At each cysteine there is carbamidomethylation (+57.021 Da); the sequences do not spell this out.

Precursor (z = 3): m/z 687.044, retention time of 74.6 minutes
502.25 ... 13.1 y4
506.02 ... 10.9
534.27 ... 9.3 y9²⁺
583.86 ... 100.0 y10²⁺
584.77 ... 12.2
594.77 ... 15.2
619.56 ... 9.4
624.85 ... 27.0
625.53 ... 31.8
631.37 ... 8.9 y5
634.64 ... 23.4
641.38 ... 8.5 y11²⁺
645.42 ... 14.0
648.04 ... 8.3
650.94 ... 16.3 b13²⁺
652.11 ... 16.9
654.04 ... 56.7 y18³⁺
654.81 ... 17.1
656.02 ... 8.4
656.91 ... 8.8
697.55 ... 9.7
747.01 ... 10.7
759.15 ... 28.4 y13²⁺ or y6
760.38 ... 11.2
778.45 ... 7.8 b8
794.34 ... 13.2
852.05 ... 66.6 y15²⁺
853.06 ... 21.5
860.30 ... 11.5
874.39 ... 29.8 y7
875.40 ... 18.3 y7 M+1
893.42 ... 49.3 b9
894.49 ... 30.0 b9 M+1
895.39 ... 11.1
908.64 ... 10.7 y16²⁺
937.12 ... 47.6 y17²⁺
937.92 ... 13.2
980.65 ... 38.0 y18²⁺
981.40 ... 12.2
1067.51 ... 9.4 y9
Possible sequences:
1. VSGLGEK[Label:13C(6)15N(2)]VDVGK[Label:13C(6)15N(2)]DQEFTVK[Label:13C(6)15N(2)] (confident)
Modified residues: a heavy SILAC label on K7, a heavy SILAC label on K12 and a heavy SILAC label on K19; Formula: C71[13C]18H147N17[15N]6O31; Monoisotopic mass: 2058.1059 Da; Backbone bonds with an ion: 11 of 18; Observed mass: 2058.110 Da; Order not shown by the fragments: G5-V8, G11-K12, F16-K19

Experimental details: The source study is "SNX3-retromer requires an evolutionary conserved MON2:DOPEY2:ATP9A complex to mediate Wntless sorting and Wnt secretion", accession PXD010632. In terms of species, the sample is from Homo sapiens. Recorded for this sample: strain: RPE-1; material: cell lysate; extract: GFP nanotrap immunoprecipitation; silac channels: GFP (light), GFP-SNX3 (medium), GFP-SNX12 (heavy). Enzymatic digestion was performed using trypsin. Spectra were recorded on LTQ Orbitrap Velos using CID fragmentation. MS2 resolution: low (0.5 m/z tolerance).